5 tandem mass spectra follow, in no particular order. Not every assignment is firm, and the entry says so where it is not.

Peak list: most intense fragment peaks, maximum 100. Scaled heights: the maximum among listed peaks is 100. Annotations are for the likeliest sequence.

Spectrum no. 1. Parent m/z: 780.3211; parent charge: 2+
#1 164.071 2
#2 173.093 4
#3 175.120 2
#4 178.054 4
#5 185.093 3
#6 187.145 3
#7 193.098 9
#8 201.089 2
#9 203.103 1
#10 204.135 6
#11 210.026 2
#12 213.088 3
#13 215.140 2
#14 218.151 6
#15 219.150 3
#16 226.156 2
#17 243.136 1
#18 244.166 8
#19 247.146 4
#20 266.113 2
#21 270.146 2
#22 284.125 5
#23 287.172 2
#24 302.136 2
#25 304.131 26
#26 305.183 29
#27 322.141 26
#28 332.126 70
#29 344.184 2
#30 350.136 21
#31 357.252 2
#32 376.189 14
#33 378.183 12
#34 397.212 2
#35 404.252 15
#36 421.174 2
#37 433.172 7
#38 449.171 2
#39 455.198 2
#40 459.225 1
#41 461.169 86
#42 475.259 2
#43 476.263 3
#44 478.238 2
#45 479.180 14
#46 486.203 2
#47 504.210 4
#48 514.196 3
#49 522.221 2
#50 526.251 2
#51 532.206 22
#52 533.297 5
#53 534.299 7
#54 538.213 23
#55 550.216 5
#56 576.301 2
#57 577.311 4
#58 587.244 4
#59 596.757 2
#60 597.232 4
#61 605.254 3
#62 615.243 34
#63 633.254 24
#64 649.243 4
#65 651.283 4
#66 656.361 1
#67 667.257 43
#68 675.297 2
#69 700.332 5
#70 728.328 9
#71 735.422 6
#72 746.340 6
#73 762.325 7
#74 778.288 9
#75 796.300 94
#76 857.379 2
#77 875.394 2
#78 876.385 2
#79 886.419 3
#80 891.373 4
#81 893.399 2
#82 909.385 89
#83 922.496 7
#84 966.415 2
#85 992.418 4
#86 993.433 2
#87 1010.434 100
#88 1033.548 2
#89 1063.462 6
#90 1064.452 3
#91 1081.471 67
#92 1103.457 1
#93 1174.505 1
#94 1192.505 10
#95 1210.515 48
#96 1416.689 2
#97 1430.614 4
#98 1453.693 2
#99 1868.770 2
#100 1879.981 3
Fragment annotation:
- y2 +AK, 218.151
- y3 +C(cam), 378.183
- y4 +C(cam), 538.213
- y5 +E, 667.257
- y6 +E, 796.300
- y7 +L, 909.385
- y7++, 455.198
- y8 +T, 1010.434
- y9 +A, 1081.471
- y10 +E, 1210.515
- b2 +E(cam)Y, 350.136
- b3 +E, 479.180
- b4 +A, 550.216
- b7 +TLE, 893.399
- y5-H2O, 649.243
- y6-H2O, 778.288
- y7-H2O, 891.373
- y8-H2O, 992.418
- y9-H2O, 1063.462
- y9-NH3, 1064.452
- y10-H2O, 1192.505
- y10-H2O++, 596.757
- b2-H2O, 332.126
- b3-H2O, 461.169
- b4-H2O, 532.206
- b5-H2O, 633.254
- b6-H2O, 746.340
- a2, 322.141
- a4, 522.221
- internal AT, 173.093
- internal TL-CO, 187.145
- internal EA, 201.089
- internal TL, 215.140
- internal LE, 243.136
- internal EAT-H2O, 284.125
- internal EAT, 302.136
- internal TLE, 344.184
Hits:
1) E(cam)YEATLEEC(cam)C(cam)AK (speculative, 20%)
2) (cam)-EYEATLEEC(cam)C(cam)AK (speculative, 15%)
These differ only in where the modification sits.

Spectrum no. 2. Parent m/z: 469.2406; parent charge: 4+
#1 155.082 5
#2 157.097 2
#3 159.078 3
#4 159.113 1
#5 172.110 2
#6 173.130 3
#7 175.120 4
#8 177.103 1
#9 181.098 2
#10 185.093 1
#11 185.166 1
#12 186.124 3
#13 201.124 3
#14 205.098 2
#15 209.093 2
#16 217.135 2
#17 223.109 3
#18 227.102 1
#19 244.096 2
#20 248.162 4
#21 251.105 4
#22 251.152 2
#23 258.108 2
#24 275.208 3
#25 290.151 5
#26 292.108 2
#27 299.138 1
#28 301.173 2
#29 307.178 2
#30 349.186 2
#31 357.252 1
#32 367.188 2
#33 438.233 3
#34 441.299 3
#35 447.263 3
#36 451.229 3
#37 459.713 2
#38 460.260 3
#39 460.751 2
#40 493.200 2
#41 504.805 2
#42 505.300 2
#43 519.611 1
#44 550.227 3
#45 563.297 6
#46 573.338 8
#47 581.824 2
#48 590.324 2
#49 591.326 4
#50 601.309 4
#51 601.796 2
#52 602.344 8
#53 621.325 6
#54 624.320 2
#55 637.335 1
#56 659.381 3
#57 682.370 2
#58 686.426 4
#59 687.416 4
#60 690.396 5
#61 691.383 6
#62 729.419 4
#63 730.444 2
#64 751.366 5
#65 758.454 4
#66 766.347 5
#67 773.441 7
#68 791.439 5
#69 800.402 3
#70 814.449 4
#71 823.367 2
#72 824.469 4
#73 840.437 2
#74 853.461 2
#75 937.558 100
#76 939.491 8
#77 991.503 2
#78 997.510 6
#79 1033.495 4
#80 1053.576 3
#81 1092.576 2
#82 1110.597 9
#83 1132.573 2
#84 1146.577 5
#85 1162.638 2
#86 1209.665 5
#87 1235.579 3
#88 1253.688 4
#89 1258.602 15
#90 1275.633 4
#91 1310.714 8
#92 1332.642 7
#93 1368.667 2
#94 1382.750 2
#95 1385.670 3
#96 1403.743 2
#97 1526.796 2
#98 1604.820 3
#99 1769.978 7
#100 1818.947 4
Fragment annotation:
- y2 +KK, 275.208
- y4 +ET, 505.300
- y8, 997.510
- y9 +I, 1110.597
- y10 +V, 1209.665
- y11 +T, 1310.714
- y12++ +A, 691.383
- b2 +AS, 159.078
- b5 +GNY, 493.200
- y9-H2O, 1092.576
- y12-H2O++, 682.370
- y13-H2O, 1526.796
Hits:
1) ASGNYATVISH(cam)NPETKK (speculative, 35%)

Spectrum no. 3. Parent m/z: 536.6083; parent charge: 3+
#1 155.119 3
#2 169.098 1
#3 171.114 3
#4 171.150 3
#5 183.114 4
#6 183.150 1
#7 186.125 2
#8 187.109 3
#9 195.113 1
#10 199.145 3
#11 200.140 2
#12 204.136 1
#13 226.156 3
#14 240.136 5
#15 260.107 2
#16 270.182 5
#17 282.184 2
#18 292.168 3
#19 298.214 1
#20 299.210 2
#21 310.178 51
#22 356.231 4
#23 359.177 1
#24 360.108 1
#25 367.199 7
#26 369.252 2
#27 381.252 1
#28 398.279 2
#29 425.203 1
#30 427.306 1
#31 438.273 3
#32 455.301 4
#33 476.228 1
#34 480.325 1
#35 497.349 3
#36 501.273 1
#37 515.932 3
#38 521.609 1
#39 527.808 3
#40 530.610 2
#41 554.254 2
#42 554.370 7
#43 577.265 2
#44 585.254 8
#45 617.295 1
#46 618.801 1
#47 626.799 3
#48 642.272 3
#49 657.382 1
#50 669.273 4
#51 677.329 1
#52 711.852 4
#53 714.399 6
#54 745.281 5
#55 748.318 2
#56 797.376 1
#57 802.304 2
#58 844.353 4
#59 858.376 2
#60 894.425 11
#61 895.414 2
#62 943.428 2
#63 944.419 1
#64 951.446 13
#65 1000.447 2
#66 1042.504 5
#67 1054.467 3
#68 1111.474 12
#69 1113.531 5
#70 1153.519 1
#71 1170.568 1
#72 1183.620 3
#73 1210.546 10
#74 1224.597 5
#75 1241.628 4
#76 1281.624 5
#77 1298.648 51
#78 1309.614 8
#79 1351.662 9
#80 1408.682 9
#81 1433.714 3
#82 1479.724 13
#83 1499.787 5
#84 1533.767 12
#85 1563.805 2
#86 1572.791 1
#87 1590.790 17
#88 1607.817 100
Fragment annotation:
- y2 +YK, 310.178
- y3 +D, 425.203
- y4 +E, 554.254
- y5 +D, 669.273
- y7 +PK(cam), 951.446
- y7++, 476.228
- y8 +C(cam), 1111.474
- y9 +V, 1210.546
- y10 +V, 1309.614
- y11 +V, 1408.682
- y12 +A, 1479.724
- b2 +KA, 200.140
- b3 +V, 299.210
- b4 +V, 398.279
- b5 +V, 497.349
- b6 +C(cam), 657.382
- b10, 1183.620
- b11 +D, 1298.648
- y2-H2O, 292.168
- b2-NH3, 183.114
- b3-NH3, 282.184
- b4-NH3, 381.252
- b5-NH3, 480.325
- b11-NH3, 1281.624
- parent-H2O+++, 530.610
- parent, 1607.817
- internal AVV, 270.182
- internal VVV, 298.214
- internal VVC(cam), 359.177
- internal DED, 360.108
- internal AVVV, 369.252
- internal PK(cam)DED, 642.272
Hits:
1) KAVVVC(cam)PK(cam)DEDYK (speculative, 25%)
2) (cam)-KAVVVC(cam)PKDEDYK (speculative, 20%)
3) K(cam)AVVVC(cam)PKDEDYK (speculative, 15%)
These differ only in where the modification sits.

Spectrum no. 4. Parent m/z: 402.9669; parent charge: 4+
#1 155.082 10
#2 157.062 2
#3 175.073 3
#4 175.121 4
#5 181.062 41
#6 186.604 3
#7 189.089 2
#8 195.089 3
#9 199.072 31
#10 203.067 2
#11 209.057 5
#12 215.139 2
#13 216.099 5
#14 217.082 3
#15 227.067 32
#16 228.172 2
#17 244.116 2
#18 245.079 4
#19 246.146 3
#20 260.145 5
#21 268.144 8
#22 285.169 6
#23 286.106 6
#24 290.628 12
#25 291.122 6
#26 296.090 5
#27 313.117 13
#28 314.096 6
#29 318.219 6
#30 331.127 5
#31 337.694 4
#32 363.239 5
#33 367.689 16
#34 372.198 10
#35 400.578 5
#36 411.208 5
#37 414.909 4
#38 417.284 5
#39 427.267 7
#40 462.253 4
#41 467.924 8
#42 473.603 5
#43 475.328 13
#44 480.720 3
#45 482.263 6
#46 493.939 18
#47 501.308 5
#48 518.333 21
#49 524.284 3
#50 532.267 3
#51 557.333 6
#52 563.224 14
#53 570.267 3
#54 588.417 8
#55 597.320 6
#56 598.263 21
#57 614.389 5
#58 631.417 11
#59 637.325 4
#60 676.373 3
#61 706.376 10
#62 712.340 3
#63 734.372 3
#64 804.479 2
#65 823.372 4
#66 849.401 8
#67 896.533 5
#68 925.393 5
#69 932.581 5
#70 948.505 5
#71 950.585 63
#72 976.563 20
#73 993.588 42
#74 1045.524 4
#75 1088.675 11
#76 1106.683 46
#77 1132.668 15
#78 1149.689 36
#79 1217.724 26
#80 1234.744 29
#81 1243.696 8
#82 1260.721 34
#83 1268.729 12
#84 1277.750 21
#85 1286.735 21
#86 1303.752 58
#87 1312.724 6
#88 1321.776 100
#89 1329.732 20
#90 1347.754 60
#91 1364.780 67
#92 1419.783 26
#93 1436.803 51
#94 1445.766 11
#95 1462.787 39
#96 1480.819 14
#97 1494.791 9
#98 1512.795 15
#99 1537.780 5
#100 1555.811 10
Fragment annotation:
- y3 +VK(carb)K, 417.284
- y4 +T, 518.333
- y5 +L, 631.417
- y8 +GAH, 896.533
- y9 +P, 993.588
- y10 +R, 1149.689
- y11 +Q, 1277.750
- y12 +S, 1364.780
- y13+++ +D, 493.939
- b2 +ED, 245.079
- y4-NH3, 501.308
- y5-NH3, 614.389
- y9-NH3, 976.563
- y10-NH3, 1132.668
- y11-NH3, 1260.721
- y12-NH3, 1347.754
- y13-NH3, 1462.787
- b2-H2O, 227.067
- b5-H2O, 598.263
- b8-H2O, 823.372
- b9-H2O++, 480.720
- b12-H2O++, 637.325
- a2, 217.082
- internal DSQ-H2O, 313.117
- internal DSQ, 331.127
- internal SQR, 372.198
Hits:
1) EDSQRPGAHLTVK(carb)K (fair, 75%)
2) EDSQRPGAHLTVKK(carb) (speculative, 10%)
These differ only in where the modification sits.

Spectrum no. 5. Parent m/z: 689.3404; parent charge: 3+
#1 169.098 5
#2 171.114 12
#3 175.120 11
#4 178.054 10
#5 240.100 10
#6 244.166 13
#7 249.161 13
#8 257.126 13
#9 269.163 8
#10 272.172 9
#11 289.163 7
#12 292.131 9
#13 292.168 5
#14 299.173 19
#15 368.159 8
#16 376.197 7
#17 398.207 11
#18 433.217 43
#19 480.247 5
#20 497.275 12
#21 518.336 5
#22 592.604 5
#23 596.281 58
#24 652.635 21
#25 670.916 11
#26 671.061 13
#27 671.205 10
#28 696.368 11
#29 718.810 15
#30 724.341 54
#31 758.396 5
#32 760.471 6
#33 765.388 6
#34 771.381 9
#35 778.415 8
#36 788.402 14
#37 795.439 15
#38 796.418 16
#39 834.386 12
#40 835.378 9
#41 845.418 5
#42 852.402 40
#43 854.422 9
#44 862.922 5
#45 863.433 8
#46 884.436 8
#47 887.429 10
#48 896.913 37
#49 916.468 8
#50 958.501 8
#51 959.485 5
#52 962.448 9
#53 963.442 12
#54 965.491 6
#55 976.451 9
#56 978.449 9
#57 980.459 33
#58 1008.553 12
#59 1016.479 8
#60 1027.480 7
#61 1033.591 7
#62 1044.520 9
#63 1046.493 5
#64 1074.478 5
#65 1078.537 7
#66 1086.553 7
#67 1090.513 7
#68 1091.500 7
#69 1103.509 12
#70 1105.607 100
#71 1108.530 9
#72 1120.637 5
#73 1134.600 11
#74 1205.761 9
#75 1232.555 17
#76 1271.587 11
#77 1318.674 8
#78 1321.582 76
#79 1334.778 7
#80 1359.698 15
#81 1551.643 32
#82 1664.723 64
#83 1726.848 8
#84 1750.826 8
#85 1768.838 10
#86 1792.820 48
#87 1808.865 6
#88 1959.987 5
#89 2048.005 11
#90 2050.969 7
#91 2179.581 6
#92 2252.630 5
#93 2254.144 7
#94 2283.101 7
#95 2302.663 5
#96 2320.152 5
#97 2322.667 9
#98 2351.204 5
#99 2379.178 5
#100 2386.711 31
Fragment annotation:
- y1 +R, 175.120
- y3 +GG, 289.163
- y4 +S, 376.197
- y5 +G, 433.217
- y6 +Y, 596.281
- y7 +Q, 724.341
- y8 +Q, 852.402
- y9 +Q, 980.459
- y10 +Q, 1108.530
- y11 +Y, 1271.587
- y15++, 884.436
- b2 +VA, 171.114
- b3 +Q, 299.173
- b6 +PK(carb)E, 696.368
- b7 +V, 795.439
- b8 +Y, 958.501
- b9 +Q, 1086.553
- y8-H2O, 834.386
- y8-NH3, 835.378
- y9-H2O, 962.448
- y9-NH3, 963.442
- y10-H2O, 1090.513
- y10-NH3, 1091.500
- y15-NH3, 1750.826
- b7-NH3, 778.415
- internal PK(carb)E, 398.207
- internal PK(carb)EV, 497.275
- internal PK(carb)EVYQ, 788.402
Hits:
1) VAQPK(carb)EVYQQQQYGSGGR (good, 90%)
Modifications: carbamylation on K5; Elemental formula: C88H136N28O30; Backbone bonds with an ion: 13 of 17; Protein's organism: Homo sapiens

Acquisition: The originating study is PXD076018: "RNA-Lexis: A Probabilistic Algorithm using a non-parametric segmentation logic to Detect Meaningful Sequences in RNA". The sample was prepared from Homo sapiens. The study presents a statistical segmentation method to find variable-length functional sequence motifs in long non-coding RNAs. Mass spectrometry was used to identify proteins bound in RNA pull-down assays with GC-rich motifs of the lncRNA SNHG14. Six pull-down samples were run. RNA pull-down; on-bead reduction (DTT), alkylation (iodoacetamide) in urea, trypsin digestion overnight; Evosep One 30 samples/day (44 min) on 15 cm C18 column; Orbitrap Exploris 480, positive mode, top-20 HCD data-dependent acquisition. The proteins underwent trypsin digestion. The mass spectrometer was Orbitrap Exploris 480. The software merged each recognised isotope cluster into one peak at charge 1.